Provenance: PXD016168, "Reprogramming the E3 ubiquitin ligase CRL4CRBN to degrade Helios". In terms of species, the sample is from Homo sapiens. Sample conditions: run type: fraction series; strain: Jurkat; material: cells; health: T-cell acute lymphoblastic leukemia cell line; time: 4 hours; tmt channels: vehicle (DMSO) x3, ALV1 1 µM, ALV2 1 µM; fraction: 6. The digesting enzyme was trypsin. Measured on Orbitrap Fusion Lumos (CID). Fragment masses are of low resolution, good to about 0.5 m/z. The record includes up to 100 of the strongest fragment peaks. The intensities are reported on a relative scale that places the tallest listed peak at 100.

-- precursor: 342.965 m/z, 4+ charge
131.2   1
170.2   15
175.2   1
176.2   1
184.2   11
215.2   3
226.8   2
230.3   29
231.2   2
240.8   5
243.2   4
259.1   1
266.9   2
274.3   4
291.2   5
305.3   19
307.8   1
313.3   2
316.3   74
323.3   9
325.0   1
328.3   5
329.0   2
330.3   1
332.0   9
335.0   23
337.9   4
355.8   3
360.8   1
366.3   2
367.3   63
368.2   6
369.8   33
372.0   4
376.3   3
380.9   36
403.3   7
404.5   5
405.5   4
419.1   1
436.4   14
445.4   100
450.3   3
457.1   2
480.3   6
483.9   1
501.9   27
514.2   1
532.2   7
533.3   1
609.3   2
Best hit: [TMT6plex]-HIEEVRK[TMT6plex]
Estimated confidence: very strong
Modifications: a TMT 6/10/11-plex tag on the N-terminus and a TMT 6/10/11-plex tag on K7
Elemental formula: C55[13C]8H107N15[15N]2O16
Calculated monoisotopic mass: 1367.8291 Da
Share of listed intensity explained: 77%
Cleavages seen: 6 of 6
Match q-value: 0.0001
Protein: Stathmin (STMN1, P16949)
Organism: Homo sapiens
Peak identities: b1²⁺ 184.2 | b2²⁺ 240.8 | b3²⁺ 305.3 | y3²⁺ 316.3 | b6³⁺ 332.0 | y6³⁺ 335.0 | b1 367.3 | b1 isotope 368.2 | b4²⁺ 369.8 | y1 376.3 | y4²⁺ 380.9 | y5-H2O²⁺ 436.4 | y5²⁺ 445.4 | b2 480.3 | y6²⁺ 501.9 | y2 532.2 | y2 isotope 533.3 | b3 609.3